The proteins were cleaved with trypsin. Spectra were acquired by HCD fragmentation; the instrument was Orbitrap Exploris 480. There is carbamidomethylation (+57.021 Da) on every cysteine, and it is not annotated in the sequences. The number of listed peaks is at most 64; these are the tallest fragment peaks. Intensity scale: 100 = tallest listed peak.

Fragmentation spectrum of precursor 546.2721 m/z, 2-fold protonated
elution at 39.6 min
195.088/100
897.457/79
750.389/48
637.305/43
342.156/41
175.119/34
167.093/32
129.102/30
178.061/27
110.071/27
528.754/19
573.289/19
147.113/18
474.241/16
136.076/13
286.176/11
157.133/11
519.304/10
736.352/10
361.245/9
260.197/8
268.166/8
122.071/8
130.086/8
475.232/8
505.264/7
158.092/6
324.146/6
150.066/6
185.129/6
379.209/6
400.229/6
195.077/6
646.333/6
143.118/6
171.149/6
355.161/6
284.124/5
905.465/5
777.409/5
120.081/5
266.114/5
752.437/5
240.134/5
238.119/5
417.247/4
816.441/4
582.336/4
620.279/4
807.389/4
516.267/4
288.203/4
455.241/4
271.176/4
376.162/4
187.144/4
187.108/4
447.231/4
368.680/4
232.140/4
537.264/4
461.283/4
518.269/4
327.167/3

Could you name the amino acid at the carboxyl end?
Arginine, i.e. R.

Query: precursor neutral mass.
A neutral mass of 1090.530 Da follows from (m/z − 1.00728) × 2.

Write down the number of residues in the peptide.
Peptide length = 9 residues.

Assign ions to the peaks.
175.119 y1, 474.241 y4, 637.305 y5, 750.389 y6, 897.457 y7, 195.088 b2, 342.156 b3, 455.241 b4, 158.092 y1-NH3, 620.279 y5-NH3, 324.146 b3-H2O, 167.093 a2, 537.264 p-H2O++, 110.071 imm H, 120.081 imm F, 136.076 imm Y

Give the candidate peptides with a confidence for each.
GHFIYGNQR
Match probability: 0.99